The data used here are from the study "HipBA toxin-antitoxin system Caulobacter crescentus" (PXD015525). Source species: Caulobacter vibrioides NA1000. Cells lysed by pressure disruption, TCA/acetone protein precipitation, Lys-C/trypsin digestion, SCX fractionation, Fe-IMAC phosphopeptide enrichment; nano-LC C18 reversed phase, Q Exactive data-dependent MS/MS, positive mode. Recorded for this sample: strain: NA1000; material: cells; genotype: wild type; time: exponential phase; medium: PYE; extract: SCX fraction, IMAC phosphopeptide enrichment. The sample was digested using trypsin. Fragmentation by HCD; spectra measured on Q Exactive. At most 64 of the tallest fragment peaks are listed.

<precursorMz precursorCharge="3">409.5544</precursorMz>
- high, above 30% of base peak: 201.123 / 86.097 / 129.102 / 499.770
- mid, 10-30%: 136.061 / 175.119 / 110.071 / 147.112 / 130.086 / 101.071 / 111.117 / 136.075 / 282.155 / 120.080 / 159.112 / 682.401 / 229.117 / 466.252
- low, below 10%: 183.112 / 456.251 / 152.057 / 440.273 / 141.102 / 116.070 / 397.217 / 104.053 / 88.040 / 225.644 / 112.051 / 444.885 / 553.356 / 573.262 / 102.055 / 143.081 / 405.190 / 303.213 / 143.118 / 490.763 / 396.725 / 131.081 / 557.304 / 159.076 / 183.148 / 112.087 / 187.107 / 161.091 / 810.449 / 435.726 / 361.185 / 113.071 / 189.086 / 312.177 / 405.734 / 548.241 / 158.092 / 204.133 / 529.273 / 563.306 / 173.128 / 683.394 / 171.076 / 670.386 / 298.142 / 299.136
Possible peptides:
#1 DLSTQELHRK, firm
PTMs: none
Formula: C51H87N17O18
Error: -0.1 ppm
Bond coverage: 8 of 9
Neutral mass: 1225.641 Da
Peak identities:
147.112: y1
303.213: y2
440.273: y3
553.356: y4
682.401: y5
810.449: y6
405.734: y6(2+)
456.251: y7(2+)
499.770: y8(2+)
229.117: b2
129.102: y1-H2O
130.086: y1-NH3
396.725: y6-H2O(2+)
397.217: y6-NH3(2+)
490.763: y8-H2O(2+)
298.142: b3-H2O
88.040: a1
201.123: a2
161.091: internal ST-CO
171.076: internal ST-H2O
189.086: internal ST
86.097: immonium L/I
101.071: immonium Q
102.055: immonium E
110.071: immonium H
112.087: immonium R-NH3